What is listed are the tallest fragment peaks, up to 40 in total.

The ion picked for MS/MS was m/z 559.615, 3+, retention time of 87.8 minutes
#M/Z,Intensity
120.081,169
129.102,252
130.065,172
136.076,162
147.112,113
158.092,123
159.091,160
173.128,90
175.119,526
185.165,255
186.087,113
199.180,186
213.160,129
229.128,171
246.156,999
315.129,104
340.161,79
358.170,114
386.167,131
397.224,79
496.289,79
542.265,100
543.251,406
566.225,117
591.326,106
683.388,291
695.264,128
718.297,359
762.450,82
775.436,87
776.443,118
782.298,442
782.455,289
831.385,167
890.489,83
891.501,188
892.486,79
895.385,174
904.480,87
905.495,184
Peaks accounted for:
ion	m/z
y1-NH3	158.092
imm(W)	159.091
y1	175.119
int PIW	397.224
int PIWV	496.289
y4	566.225
b6	683.388
y5	695.264
y6-CH4SO	718.297
y6	782.298
b7	782.455
y7-CH4SO	831.385
y7	895.385
Interpretation: TGKPIWVISEDM(+15.99)ER [90%]
PTMs: oxidation on M12
Molecular formula: C73H117N19O24S
Monoisotopic mass: 1675.8240 Da
Intensity explained: 38%
Bonds covered: 6 of 13
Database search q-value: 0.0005
Neutral mass: 1675.823 Da
Order not fixed by the main ion series: T1-W6, D11-E13

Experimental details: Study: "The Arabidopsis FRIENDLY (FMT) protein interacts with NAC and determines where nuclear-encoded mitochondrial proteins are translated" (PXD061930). The material is from Arabidopsis thaliana. Sample conditions: material: seedlings; time: 8 days growth, 6 h biotin labelling; medium: liquid medium; extract: streptavidin-purified biotinylated proteins, on-bead trypsin digest. Enzyme used for proteolysis: trypsin. Instrument: Q Exactive Plus.